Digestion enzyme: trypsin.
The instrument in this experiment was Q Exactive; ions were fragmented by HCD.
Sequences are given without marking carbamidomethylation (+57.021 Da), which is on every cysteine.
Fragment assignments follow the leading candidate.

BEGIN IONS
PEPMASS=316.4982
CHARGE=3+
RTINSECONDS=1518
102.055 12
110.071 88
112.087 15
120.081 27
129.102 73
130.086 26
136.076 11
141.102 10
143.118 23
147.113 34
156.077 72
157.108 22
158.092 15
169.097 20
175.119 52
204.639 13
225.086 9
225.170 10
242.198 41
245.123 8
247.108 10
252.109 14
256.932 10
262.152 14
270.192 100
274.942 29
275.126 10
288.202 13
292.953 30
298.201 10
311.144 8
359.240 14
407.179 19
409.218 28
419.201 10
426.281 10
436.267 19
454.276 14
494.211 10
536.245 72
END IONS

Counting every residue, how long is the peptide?
Residues: 9.

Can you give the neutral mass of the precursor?
946.473 Da, from (m/z − 1.00728) × 3.

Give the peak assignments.
* 156.077 = y1 +H
* 407.179 = y4 +GGH
* 494.211 = y5 +S
* 270.192 = b2 +RL
* 454.276 = b4 +PS
* 275.126 = y2-18
* 175.119 = b3-18^2
* 436.267 = b4-18
* 262.152 = b5-18^2
* 242.198 = a2
* 426.281 = a4
* 252.109 = internal-GGH
* 110.071 = H immonium
* 112.087 = R-17 immonium

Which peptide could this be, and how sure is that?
{"RLPSSGGHH": 0.99}

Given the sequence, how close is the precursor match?
Theory gives m/z 316.4984; the error is then -0.6 ppm.

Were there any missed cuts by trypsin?
Number missed: 1, directly after R1.

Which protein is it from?
Cytochrome c oxidase subunit Vb (D9Q98_003078, A0A9D4TUL6), residues 133 to 141.

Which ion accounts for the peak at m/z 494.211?
The ion y5 gives the peak at m/z 494.211; it corresponds to the last 5 residues (SGGHH), charge 1+.